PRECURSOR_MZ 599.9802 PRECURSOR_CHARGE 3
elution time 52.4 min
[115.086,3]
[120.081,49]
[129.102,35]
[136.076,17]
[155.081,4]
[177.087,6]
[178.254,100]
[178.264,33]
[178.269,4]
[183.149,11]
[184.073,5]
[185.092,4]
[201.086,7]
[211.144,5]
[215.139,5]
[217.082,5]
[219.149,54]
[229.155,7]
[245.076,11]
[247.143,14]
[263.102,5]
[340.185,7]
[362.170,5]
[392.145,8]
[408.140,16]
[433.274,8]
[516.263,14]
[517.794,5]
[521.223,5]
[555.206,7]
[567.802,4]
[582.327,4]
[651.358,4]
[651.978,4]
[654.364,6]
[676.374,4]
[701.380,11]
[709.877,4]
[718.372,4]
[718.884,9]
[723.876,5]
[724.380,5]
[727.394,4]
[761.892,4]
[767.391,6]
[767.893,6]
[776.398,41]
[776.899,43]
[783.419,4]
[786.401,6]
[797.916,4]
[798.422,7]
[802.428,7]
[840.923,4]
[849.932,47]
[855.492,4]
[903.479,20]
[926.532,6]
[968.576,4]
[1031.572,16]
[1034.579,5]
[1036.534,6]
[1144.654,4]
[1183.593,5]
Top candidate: VFDEYLKTTGKPIEAS, probability 99%
Modified residues: none
Explained intensity: 61%
Cleavages seen: 11 of 15
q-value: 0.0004
Source protein: Annexin A6 (ANXA6, P08133)
Position in protein: 214-229
Peak identities: y2 = 177.087, y5 = 516.263, y7 = 701.380, y8 = 802.428, y9 = 903.479, y10 = 1031.572, y11 = 1144.654, y12++ = 654.364, y13++ = 718.884, y14++ = 776.398, y15++ = 849.932, b2 = 247.143, b3 = 362.170, y13-H2O++ = 709.877, y14-H2O++ = 767.391, y15-H2O++ = 840.923, a2 = 219.149, internal PI-CO = 183.149, internal EA = 201.086, internal PI = 211.144, internal DE-CO = 217.082, internal DE = 245.076, internal FD = 263.102, internal PIE = 340.185, internal FDE = 392.145, internal DEY = 408.140, internal DEYL = 521.223, internal FDEY = 555.206, immonium F = 120.081, immonium Y = 136.076, y14-H2O++ 13C = 767.893, y14++ 13C = 776.899

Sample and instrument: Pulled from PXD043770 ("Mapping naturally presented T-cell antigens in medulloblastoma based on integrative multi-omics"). Species: Homo sapiens. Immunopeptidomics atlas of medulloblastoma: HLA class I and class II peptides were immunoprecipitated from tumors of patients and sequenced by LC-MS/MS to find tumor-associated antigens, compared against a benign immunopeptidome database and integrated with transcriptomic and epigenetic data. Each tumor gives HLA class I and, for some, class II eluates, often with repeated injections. Sample conditions: material: brain tumor tissue; clinical group: medulloblastoma; extract: HLA class II immunoprecipitation (Tü39 and L243). Digestion protocol: none (no protease). The fragmentation method was HCD, and the measurements were made on Orbitrap Fusion Lumos.